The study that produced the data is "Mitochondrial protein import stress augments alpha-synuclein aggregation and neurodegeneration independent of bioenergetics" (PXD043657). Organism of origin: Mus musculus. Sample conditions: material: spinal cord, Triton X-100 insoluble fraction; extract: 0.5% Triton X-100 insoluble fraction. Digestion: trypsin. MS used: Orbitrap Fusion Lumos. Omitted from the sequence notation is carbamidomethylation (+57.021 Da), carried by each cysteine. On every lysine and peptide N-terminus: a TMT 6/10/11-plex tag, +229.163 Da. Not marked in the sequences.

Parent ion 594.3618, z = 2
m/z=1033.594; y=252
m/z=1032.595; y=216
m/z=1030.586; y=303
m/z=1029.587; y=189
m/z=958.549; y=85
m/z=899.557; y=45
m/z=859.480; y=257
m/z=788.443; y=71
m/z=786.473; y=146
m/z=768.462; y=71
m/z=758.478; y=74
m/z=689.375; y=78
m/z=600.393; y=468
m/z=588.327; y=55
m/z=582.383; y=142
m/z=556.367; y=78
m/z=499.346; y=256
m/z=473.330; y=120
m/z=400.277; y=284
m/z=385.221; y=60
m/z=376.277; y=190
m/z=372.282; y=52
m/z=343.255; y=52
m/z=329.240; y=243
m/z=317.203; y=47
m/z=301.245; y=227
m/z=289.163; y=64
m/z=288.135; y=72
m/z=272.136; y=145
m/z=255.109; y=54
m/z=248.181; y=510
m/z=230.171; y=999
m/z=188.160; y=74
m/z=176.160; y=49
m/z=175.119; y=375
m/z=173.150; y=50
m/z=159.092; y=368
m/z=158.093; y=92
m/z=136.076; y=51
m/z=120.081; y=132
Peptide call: VAVTWLNR [0.99]
Modifications: only the fixed ones
Monoisotopic mass: 1186.7025 Da
Cleavages seen: 7 of 7
Neutral mass: 1186.709 Da
Order taken from the database: none
Assignments: [(175.119, "y1"), (289.163, "y2"), (588.327, "y4"), (689.375, "y5"), (788.443, "y6"), (859.480, "y7"), (329.240, "b1"), (400.277, "b2"), (499.346, "b3"), (600.393, "b4"), (786.473, "b5"), (899.557, "b6"), (158.093, "y1-NH3"), (272.136, "y2-NH3"), (385.221, "y3-NH3"), (582.383, "b4-H2O"), (768.462, "b5-H2O"), (301.245, "a1"), (372.282, "a2"), (758.478, "a5"), (288.135, "int. TW"), (159.092, "imm(W)"), (230.171, "whole tag")]